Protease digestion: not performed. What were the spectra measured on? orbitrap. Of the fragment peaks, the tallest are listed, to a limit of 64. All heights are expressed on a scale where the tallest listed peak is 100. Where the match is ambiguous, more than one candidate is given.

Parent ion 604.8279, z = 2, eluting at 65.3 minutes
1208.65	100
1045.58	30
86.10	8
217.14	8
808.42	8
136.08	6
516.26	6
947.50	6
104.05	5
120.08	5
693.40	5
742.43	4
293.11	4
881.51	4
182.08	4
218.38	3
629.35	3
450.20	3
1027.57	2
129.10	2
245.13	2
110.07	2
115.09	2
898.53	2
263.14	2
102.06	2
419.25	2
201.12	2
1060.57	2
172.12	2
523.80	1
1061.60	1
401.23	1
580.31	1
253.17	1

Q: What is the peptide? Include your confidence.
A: MLRDIIREY (99%)

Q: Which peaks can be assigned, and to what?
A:
86.10  Imm-L/I
102.06  Imm-E
104.05  Imm-M
136.08  Imm-Y
182.08  y1+
217.14  a2+
245.13  b2+
293.11  y2-H2O+
401.23  b3+
450.20  y3-NH3+
516.26  b4+
580.31  y4+
629.35  b5+
693.40  y5+
742.43  b6+
808.42  y6+
881.51  b7-NH3+
898.53  b7+
947.50  y7-NH3+
1027.57  b8+
1208.65  p+